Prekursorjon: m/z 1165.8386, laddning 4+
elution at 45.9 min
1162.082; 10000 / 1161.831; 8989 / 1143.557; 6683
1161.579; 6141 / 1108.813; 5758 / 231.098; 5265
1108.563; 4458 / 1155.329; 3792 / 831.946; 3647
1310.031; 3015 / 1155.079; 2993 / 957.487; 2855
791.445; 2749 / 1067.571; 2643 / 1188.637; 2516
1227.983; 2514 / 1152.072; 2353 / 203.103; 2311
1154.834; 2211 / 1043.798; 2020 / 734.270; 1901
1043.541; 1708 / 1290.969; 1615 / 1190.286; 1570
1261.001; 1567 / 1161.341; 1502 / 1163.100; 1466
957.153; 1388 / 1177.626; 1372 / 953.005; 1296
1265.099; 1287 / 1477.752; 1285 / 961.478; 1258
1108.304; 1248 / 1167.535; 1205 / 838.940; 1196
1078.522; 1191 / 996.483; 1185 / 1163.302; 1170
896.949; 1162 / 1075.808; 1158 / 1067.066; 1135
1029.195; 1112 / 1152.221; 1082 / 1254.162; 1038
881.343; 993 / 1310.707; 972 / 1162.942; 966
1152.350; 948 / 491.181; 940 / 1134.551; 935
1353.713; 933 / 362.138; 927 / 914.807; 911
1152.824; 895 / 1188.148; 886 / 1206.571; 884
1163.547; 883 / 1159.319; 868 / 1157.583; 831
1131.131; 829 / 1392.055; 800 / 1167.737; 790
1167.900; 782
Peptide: TEMENEFVLIKKDVDEAYMNKVELESRLEGLTDEINFLR [0.90]
PTMs: none
Monoisotopic mass: 4659.3088 Da
Bond coverage: 16 of 38
Protein's organism: Homo sapiens
Order not fixed by the main ion series: T1-E2, N5-E6, V8-I10, K11-V14, D15-A17, Y18-M19, V22-E23, S26-E29, G30-D33, E34-R39
Peak assignments: 203.103 -> a2, 231.098 -> b2, 362.138 -> b3, 491.181 -> b4, 734.270 -> b6, 791.445 -> y6, 831.946 -> y14(2+), 838.940 -> b14(2+), 881.343 -> b7, 953.005 -> y16(2+), 957.153 -> b24(3+), 957.487 -> b24(3+) isotope, 996.483 -> b17(2+), 1067.066 -> y18(2+), 1067.571 -> y18(2+) isotope, 1131.131 -> y19(2+), 1134.551 -> b19-18(2+), 1143.557 -> b19(2+), 1161.341 -> p-18(4+), 1161.579 -> p-17(4+), 1161.831 -> p-17(4+) isotope, 1162.082 -> p-17(4+) 2nd isotope, 1177.626 -> y10, 1188.148 -> y20(2+), 1206.571 -> b10

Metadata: The material is from Homo sapiens. Conditions of this sample: clinical group: histologically normal; time: fetal; material: ovary; extract: basic reversed-phase peptide fractionation; method: basic reversed-phase fractionation, LTQ Orbitrap Velos; fraction: 20. Digestion was done with trypsin. Fragmentation method: HCD.